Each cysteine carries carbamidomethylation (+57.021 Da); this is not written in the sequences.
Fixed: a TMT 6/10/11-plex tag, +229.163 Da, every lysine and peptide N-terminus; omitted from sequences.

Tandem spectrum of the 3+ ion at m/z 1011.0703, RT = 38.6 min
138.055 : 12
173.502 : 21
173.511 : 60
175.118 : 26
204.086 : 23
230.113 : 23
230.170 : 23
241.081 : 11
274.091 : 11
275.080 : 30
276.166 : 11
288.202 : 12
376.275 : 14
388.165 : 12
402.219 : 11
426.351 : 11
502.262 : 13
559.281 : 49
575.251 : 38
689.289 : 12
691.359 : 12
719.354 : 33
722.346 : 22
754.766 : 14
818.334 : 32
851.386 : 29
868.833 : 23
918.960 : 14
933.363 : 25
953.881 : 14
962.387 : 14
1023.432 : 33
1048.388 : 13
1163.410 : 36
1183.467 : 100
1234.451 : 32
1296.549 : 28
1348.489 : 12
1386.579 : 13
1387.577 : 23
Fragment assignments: 175.118 -> y1+; 230.170 -> tag ion; 275.080 -> internal NC; 276.166 -> y2+; 388.165 -> internal CNL; 502.262 -> y4+; 559.281 -> y5+; 575.251 -> b3+; 689.289 -> b5+; 722.346 -> y6+; 818.334 -> b6+; 851.386 -> y7+; 933.363 -> b7+; 1023.432 -> y9+; 1048.388 -> b8+; 1163.410 -> b9+; 1183.467 -> y10+; 1234.451 -> b10+; 1296.549 -> y11+; 1348.489 -> b11+
Proposed sequence: DDDGGEDDDANCNLICGDEYGPETR
Posterior probability: 99%
Runners-up: none
Chemical formula: C116[13C]4H180N33[15N]O54S2; Calculated mass: 3030.1930 Da; Precursor error: -1.3 ppm; Matched intensity: 61%; Bond coverage: 17 of 24; Order not fixed by the main ion series: D1-D3, C12-L14, G17-D18, P22-E23

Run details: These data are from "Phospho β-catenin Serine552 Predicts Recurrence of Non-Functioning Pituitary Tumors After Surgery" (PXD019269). The sample originates from Homo sapiens. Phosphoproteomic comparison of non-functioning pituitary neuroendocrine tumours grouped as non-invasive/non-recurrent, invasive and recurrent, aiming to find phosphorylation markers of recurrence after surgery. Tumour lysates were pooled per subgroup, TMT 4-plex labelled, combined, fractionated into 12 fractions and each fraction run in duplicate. Recorded for this sample: material: pituitary tumour tissue; clinical group: non-functioning pituitary tumour; extract: TiO2 phosphopeptide enrichment; tmt channels: non-invasive/non-recurrent (126), invasive (127, 129), recurrent (130); fraction: bRPLC fraction 5. Peptides were generated by digestion with trypsin. MS/MS on LTQ Orbitrap, fragmentation by HCD.